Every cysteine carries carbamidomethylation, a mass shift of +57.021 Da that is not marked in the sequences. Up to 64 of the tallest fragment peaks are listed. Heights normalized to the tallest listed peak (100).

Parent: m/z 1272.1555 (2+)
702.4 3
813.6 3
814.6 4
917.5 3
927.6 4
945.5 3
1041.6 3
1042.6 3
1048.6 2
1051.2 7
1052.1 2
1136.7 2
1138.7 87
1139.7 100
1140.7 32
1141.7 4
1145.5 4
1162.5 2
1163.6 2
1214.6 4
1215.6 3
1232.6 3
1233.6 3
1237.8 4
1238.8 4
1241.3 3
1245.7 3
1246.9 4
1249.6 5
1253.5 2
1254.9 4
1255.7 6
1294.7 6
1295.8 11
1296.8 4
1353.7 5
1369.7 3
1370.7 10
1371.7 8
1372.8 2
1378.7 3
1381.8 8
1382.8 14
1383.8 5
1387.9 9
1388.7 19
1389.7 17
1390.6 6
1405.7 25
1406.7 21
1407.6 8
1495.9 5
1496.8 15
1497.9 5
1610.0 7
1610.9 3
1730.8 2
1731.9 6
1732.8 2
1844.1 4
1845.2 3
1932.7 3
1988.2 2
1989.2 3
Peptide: GVDGDLGSSFLNSGVPNNPLLELTK (fairly confident, 90%)
PTMs: none; Formula: C111H179N29O39; Precursor mass error: +1.9 ppm; Matched intensity: 41%; Backbone bonds with an ion: 9 of 24; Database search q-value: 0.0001; Measured neutral mass: 2542.296 Da
Fragment assignments: y7 (813.6), b10-H2O (917.5), y8 (927.6), y9 (1041.6), b11 (1048.6), y22 2+ (1136.7), y10 (1138.7), b12-NH3 (1145.5), b12 (1162.5), b13-NH3 (1232.6), b13-NH3 isotope (1233.6), y11 (1237.8), y11 isotope (1238.8), b13 (1249.6), y12 (1294.7), y13 (1381.8), b15-NH3 (1388.7), b15-NH3 isotope (1389.7), b15 (1405.7), b15 isotope (1406.7), y14 (1495.9), b18 (1730.8)

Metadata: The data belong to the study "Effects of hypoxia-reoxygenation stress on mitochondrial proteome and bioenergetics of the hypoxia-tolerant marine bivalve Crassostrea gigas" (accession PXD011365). Sample origin: Magallana gigas. The sample: material: gill mitochondria; extract: phosphoprotein-enriched mitochondrial proteins. The proteins had been digested by trypsin. Fragment m/z values are accurate only to about 0.5.